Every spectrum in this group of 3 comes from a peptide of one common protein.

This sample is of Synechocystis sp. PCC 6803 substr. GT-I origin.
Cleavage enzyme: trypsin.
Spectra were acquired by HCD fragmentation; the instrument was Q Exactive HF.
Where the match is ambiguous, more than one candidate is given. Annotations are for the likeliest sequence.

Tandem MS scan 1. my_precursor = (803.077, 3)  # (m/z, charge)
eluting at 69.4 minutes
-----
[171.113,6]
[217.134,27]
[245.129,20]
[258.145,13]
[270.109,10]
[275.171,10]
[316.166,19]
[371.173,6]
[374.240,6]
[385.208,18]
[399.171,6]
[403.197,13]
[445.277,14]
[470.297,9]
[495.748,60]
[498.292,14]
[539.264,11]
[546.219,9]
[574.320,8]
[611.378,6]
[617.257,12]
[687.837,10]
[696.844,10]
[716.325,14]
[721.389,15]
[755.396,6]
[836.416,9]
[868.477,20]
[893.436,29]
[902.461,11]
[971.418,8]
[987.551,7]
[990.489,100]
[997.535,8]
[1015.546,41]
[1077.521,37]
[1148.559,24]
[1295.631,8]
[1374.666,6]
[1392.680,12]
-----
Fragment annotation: 275.171 = y(2); 374.240 = y(3); 445.277 = y(4); 574.320 = y(5); 721.389 = y(6); 836.416 = y(7); 893.436 = y(8); 990.489 = y(9); 495.748 = y(9)++; 1077.521 = y(10); 539.264 = y(10)++; 1148.559 = y(11); 1295.631 = y(12); 1392.680 = y(13); 696.844 = y(13)++; 171.113 = b(2); 385.208 = b(4); 498.292 = b(5); 611.378 = b(6); 868.477 = b(9); 1015.546 = b(10); 258.145 = y(2)-NH3; 1374.666 = y(13)-H2O; 687.837 = y(13)-H2O++; 997.535 = b(10)-H2O; 470.297 = a(5); 987.551 = a(10); 217.134 = FP-CO internal; 245.129 = FP internal; 270.109 = PGD internal; 316.166 = PFA internal; 403.197 = PFAS internal; 546.219 = PGDFE internal; 617.257 = PGDFEA internal
ID: LGVDIIEAGFPFASPGDFEAVQK [firm, 99%]

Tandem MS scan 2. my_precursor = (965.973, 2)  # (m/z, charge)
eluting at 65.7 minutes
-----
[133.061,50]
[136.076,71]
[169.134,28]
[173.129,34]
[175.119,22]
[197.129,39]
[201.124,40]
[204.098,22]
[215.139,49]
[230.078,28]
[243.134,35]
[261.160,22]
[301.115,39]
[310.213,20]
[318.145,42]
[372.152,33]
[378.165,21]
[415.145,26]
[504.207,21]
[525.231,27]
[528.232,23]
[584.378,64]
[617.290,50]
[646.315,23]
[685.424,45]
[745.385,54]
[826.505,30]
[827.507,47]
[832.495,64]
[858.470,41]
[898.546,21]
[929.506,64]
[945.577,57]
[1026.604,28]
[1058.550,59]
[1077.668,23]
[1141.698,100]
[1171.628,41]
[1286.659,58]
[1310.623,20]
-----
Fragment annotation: 175.119 = y(1); 646.315 = y(5); 745.385 = y(6); 858.470 = y(7); 929.506 = y(8); 1058.550 = y(9); 1171.628 = y(10); 1286.659 = y(11); 243.134 = b(2); 215.139 = a(2)
ID: EITDWDLEAIVNDEIR [firm, 99%]

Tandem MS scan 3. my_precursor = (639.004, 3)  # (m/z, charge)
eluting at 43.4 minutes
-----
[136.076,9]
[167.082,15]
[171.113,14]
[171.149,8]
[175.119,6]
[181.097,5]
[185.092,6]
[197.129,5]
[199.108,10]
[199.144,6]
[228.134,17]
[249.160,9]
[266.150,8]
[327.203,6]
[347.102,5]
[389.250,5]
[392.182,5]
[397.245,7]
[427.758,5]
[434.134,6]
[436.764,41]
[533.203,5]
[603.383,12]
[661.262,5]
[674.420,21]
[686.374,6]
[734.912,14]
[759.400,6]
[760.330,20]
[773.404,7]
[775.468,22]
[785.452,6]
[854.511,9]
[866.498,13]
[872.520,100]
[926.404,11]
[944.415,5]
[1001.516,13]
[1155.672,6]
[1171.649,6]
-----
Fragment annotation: 175.119 = y(1); 389.250 = y(3); 603.383 = y(5); 674.420 = y(6); 775.468 = y(7); 872.520 = y(8); 436.764 = y(8)++; 1155.672 = y(11); 228.134 = b(2); 327.203 = b(3); 760.330 = b(7); 944.415 = b(9); 854.511 = y(8)-H2O; 427.758 = y(8)-H2O++; 926.404 = b(9)-H2O; 167.082 = PS-H2O internal; 171.113 = PT-CO internal; 181.097 = PT-H2O internal; 185.092 = PS internal; 197.129 = VP internal; 199.108 = PT internal; 347.102 = C[+57.0215]GE internal; 434.134 = SC[+57.0215]GE internal
ID: VQVSC[+57.0215]GEPSVPTATLTIR [firm, 99%]

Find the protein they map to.
2-isopropylmalate synthase (leuA, P48576).

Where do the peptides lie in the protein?
LGVDIIEAGFPFASPGDFEAVQK (41-63), EITDWDLEAIVNDEIR (386-401), VQVSCGEPSVPTATLTIR (412-429).

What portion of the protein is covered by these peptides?
Of the 533 residues in the protein, the peptides cover 57, or 11%.